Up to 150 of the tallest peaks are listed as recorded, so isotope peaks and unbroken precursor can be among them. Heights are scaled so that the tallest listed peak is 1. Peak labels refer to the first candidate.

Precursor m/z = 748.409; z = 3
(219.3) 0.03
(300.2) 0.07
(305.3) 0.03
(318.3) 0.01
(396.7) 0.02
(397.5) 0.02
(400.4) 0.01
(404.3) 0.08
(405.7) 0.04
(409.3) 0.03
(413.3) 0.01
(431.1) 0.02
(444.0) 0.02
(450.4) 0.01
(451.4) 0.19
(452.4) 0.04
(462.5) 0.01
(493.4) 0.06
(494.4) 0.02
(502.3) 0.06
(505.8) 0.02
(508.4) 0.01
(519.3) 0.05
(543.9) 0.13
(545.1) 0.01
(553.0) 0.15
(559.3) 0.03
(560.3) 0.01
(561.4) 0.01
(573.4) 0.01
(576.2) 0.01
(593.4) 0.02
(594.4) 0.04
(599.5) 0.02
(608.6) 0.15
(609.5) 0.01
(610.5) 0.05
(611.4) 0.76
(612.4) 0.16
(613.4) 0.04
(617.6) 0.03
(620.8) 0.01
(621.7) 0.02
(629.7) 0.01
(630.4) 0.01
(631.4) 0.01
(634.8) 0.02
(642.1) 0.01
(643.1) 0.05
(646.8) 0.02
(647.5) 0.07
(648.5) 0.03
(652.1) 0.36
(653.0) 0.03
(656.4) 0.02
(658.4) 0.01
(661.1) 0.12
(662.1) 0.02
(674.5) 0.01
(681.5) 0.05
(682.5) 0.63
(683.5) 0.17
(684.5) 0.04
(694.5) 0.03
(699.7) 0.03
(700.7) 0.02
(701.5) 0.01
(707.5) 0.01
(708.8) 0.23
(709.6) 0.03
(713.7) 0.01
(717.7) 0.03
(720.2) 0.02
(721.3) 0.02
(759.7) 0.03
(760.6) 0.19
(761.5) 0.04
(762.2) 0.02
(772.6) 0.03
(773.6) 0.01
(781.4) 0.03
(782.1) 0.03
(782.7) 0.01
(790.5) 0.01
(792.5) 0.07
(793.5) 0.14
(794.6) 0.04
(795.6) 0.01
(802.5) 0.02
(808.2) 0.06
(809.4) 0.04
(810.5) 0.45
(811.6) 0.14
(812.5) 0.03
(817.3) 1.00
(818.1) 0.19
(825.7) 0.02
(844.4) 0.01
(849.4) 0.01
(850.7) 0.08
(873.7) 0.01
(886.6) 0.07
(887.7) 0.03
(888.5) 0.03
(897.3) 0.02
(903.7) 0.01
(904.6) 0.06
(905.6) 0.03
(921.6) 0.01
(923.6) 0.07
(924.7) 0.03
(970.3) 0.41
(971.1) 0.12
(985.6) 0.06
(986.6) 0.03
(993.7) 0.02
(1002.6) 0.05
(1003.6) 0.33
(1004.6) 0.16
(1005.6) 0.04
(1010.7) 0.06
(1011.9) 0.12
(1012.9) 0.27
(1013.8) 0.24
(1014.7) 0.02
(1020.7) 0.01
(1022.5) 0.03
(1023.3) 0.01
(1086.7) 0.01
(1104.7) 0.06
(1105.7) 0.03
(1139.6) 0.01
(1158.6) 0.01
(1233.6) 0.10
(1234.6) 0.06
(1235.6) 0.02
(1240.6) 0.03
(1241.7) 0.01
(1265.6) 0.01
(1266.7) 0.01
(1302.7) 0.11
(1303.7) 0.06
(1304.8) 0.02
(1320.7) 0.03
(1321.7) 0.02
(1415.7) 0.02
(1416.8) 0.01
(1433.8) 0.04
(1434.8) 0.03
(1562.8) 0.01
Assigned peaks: {"817.3": "b(13)²⁺", "611.4": "y(2)", "682.5": "y(3)", "810.5": "y(4)", "652.1": "b(10)-H2O²⁺", "1003.6": "b(7)", "708.8": "b(11)-H2O²⁺", "451.4": "y(1)", "760.6": "b(4)", "683.5": "y(3)+i", "612.4": "y(2)+i", "1004.6": "b(7)+i", "608.6": "b(9)-H2O²⁺", "553.0": "b(8)²⁺", "793.5": "y(4)-NH3", "811.6": "y(4)+i", "543.9": "b(8)-H2O²⁺", "661.1": "b(10)²⁺", "1302.7": "b(10)-H2O", "1233.6": "b(9)", "404.3": "b(1)", "886.6": "b(6)-H2O", "647.5": "b(3)", "923.6": "y(5)", "792.5": "y(4)-H2O", "1010.7": "y(6)", "904.6": "b(6)", "1104.7": "b(8)", "493.4": "b(7)-H2O²⁺", "985.6": "b(7)-H2O", "1234.6": "b(9)+i", "519.3": "b(2)", "452.4": "y(1)+i", "794.6": "y(4)-NH3+i", "761.5": "b(4)+i", "594.4": "y(2)-NH3", "1433.8": "b(11)", "617.6": "b(9)²⁺", "887.7": "b(6)-H2O+i", "1320.7": "b(10)", "1434.8": "b(11)+i", "1105.7": "b(8)+i", "924.7": "y(5)+i", "648.5": "b(3)+i", "1321.7": "b(10)+i"}
Likeliest peptide: [iTRAQ8plex]-VN[Deamidated]QIGSVTESLQAC[Carbamidomethyl]K[iTRAQ8plex] [95%]
Elemental formula: C81[13C]14H163N25[15N]2O32S; Monoisotopic mass: 2242.2089 Da; Matched intensity: 66%; Bond coverage: 13 of 14; Precursor neutral mass: 2242.205 Da; Order taken from the database: G5-S6

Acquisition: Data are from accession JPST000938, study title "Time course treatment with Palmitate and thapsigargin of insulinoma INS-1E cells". Organism(s): Rattus rattus. The sample: material: INS-1E insulinoma cells; strain: INS-1E. The proteins were cleaved with trypsin. Peptides were fragmented with CID and the spectra were recorded on LTQ Orbitrap Velos. Fragment masses are of low resolution, good to about 0.5 m/z.